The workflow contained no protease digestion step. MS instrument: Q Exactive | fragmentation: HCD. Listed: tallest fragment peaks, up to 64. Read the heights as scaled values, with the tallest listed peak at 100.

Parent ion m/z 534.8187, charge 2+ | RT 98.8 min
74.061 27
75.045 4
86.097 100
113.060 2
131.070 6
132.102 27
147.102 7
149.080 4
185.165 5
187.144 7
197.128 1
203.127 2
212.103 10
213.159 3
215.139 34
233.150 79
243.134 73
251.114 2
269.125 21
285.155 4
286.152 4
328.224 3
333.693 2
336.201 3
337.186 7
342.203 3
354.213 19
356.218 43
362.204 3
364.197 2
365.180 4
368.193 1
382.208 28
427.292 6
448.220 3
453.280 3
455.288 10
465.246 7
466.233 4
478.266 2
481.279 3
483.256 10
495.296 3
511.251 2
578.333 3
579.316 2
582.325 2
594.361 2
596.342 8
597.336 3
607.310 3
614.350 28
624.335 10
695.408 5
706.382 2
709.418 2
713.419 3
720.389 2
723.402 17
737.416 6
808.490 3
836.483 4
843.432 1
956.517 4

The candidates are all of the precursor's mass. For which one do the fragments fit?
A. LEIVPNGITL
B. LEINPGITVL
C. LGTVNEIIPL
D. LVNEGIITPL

A

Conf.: secure, 99%
Interpreted peaks: [(86.10, "immonium L/I"), (233.15, "y2"), (243.13, "b2"), (356.22, "b3"), (215.14, "a2"), (382.21, "PNGI internal"), (614.35, "y6"), (132.10, "y1"), (74.06, "immonium T"), (269.13, "PNG internal"), (723.40, "b7"), (483.26, "PNGIT internal"), (455.29, "b4"), (212.10, "PN internal"), (596.34, "y6-H2O"), (427.29, "a4"), (185.17, "IV-CO internal"), (695.41, "y7-H2O"), (836.48, "b8"), (285.16, "NGI internal"), (328.22, "a3"), (342.20, "EIV internal"), (713.42, "y7"), (213.16, "IV internal"), (808.49, "y8-H2O"), (706.38, "b7-NH3"), (197.13, "VP internal"), (368.19, "VPNG internal")]